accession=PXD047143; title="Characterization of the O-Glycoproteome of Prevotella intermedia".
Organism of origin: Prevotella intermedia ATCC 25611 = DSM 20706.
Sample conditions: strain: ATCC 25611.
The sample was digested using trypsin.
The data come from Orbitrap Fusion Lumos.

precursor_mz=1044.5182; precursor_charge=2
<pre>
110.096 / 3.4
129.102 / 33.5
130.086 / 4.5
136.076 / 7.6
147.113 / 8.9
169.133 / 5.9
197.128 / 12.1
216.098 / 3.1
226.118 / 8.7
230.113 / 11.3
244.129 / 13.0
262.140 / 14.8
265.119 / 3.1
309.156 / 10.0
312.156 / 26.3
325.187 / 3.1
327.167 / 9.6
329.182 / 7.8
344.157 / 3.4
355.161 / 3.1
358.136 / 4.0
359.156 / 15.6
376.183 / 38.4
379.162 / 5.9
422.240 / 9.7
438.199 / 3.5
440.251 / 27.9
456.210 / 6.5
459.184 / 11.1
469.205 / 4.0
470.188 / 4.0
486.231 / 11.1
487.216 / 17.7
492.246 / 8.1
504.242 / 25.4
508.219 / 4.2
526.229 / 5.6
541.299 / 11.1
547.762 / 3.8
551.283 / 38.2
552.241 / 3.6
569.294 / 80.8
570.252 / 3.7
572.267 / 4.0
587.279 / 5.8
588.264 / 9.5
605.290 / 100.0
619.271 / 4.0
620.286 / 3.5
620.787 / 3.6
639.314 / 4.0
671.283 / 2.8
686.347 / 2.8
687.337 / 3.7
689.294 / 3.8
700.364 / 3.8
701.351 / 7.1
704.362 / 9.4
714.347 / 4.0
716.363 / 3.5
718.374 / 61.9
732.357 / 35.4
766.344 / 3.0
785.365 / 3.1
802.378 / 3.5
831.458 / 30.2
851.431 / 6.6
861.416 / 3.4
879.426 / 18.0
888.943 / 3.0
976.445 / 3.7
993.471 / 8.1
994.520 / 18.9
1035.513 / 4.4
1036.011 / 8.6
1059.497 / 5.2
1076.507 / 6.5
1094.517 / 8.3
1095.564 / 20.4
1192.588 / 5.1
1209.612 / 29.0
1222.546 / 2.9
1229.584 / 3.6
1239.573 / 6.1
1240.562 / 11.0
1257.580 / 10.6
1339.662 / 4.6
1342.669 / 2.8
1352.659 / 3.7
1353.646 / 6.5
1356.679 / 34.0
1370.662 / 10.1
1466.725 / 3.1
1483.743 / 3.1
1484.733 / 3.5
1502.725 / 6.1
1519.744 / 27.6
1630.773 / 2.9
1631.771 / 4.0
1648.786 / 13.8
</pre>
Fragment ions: 147.113: y1, 262.140: y2, 376.183: y3, 504.242: y4, 605.290: y5, 718.374: y6, 831.458: y7, 994.520: y8, 1095.564: y9, 1209.612: y10, 1356.679: y11, 1519.744: y12, 1648.786: y13, 888.943: y14 2+, 197.128: b2, 312.156: b3, 440.251: b4, 569.294: b5, 732.357: b6, 879.426: b7, 993.471: b8, 1094.517: b9, 547.762: b9 2+, 1257.580: b10, 1370.662: b11, 1483.743: b12, 129.102: y1-H2O, 130.086: y1-NH3, 244.129: y2-H2O, 359.156: y3-NH3, 486.231: y4-H2O, 487.216: y4-NH3, 587.279: y5-H2O, 588.264: y5-NH3, 700.364: y6-H2O, 701.351: y6-NH3, 1192.588: y10-NH3, 1339.662: y11-NH3, 1502.725: y12-NH3, 1630.773: y13-H2O, 1631.771: y13-NH3, 422.240: b4-H2O, 551.283: b5-H2O, 714.347: b6-H2O, 861.416: b7-H2O, 976.445: b8-NH3, 1076.507: b9-H2O, 1239.573: b10-H2O, 1240.562: b10-NH3, 620.286: b10-H2O 2+, 1352.659: b11-H2O, 1353.646: b11-NH3, 1466.725: b12-NH3, 169.133: a2, 541.299: a5, 704.362: a6, 851.431: a7, 1229.584: a10, 1342.669: a11, 1035.513: prec-H2O 2+, 1036.011: prec-NH3 2+, 216.098: internal NT, 230.113: internal TQ, 265.119: internal TY, 344.157: internal TQN, 358.136: internal QND, 379.162: internal NTY, 459.184: internal TQND, 492.246: internal NTYI, 526.229: internal YFNT, 136.076: imm Y, 620.787: b10-H2O 2+ isotope
Top hit: [Delta:H(2)C(2)]-LGDKEYFNTYIITQNDK, probability 85%
Calculated mass: 2087.0211 Da
Mass error: +0.3 ppm
Bonds covered: 15 of 16
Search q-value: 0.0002
Observed mass: 2087.022 Da
Residues the ladder does not order: L1-G2